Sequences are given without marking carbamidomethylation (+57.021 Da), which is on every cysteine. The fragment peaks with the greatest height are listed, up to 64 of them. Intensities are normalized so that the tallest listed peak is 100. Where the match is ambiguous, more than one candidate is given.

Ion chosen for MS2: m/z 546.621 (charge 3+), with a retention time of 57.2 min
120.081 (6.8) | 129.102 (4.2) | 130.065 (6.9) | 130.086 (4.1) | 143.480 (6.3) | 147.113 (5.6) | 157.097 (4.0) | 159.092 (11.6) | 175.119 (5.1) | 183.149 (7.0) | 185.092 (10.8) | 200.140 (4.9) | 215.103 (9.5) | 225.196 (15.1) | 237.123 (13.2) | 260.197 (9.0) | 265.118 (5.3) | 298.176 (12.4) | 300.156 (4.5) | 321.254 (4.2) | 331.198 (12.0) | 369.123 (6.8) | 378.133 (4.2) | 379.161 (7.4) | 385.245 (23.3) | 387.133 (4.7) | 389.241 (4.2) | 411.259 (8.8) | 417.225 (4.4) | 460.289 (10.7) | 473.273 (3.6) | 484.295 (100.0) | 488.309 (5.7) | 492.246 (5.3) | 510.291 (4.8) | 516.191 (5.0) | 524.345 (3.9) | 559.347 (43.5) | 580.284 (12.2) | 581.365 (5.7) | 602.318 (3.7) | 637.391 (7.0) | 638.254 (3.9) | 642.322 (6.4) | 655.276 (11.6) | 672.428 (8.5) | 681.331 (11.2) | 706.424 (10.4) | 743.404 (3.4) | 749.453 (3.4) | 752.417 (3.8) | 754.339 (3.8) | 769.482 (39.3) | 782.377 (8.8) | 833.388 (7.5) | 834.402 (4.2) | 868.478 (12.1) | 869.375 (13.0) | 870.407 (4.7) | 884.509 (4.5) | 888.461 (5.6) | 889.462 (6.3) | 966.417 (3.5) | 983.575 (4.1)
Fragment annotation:
- y1-18, 129.102
- y1-17, 130.086
- y1, 147.113
- a2, 237.123
- y2, 260.197
- b2, 265.118
- int AVE, 300.156
- int M(diox)VD, 378.133
- b3, 379.161
- y7^2+, 385.245
- y3, 389.241
- y4, 488.309
- b4, 492.246
- int PIAVE, 510.291
- y5, 559.347
- b5-17, 638.254
- b5, 655.276
- y6, 672.428
- b6, 754.339
- y7, 769.482
- b7, 869.375
- y8, 884.509
- b8, 966.417
- y9, 983.575
Proposed peptides:
* TYNIM(diox)VDPIAVEIK (90%)
Formula: C73H120N16O24S | Matched intensity: 38% | Bond coverage: 12 of 13 | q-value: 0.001 | Source protein: Chromosome condensation protein dpy-27 (dpy-27, P48996) | Position in protein: 1328-1341 | Protein's organism: Caenorhabditis elegans | Neutral mass: 1636.841 Da | Residues whose order the peaks leave open: T1-Y2

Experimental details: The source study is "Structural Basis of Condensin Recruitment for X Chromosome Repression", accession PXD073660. Source species: Caenorhabditis elegans. Recorded for this sample: treatment: BS3 cross-linking; dose: 0.5 mM BS3; extract: in-gel trypsin digest of cross-linked bands. The protease used was trypsin. The peptides were measured on Orbitrap Ascend.